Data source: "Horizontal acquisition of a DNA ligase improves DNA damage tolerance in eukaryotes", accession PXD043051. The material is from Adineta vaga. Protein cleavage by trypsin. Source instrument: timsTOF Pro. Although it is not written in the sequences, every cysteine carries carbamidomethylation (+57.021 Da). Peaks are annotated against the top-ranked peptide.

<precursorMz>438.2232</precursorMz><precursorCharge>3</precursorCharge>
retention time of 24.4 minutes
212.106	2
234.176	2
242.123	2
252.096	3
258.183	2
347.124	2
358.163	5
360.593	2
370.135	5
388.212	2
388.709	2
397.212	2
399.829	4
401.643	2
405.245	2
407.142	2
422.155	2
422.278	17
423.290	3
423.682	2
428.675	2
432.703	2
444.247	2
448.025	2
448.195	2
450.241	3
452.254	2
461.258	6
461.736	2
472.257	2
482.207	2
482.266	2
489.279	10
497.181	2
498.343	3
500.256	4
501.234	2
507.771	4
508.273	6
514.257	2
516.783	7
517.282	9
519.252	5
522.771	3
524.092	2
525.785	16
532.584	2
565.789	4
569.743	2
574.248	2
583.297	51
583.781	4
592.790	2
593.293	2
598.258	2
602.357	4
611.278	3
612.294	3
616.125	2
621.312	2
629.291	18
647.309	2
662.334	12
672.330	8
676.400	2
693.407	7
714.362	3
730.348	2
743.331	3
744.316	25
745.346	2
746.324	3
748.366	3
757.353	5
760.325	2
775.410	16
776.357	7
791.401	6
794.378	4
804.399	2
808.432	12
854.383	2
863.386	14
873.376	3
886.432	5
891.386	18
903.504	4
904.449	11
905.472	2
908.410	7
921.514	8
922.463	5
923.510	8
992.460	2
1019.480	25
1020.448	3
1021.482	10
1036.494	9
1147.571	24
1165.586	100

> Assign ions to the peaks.
* 422.28 = y3+ +FKK
* 693.41 = y5+ +RD
* 808.43 = y6+ +D
* 921.51 = y7+ +I
* 461.26 = y7++
* 525.79 = y8++ +E
* 1165.59 = y9+ +D
* 583.30 = y9++
* 776.36 = b6+
* 891.39 = b7+ +D
* 583.78 = b9++ +FK
* 258.18 = y2-NH3+
* 405.25 = y3-NH3+
* 791.40 = y6-NH3+
* 903.50 = y7-H2O+
* 452.25 = y7-H2O++
* 516.78 = y8-H2O++
* 1147.57 = y9-H2O+
* 873.38 = b7-H2O+
* 1020.45 = b8-H2O+
* 748.37 = a6+
* 863.39 = a7+
* 358.16 = internal DEI

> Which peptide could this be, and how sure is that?
FDEIDRDFKK (99%)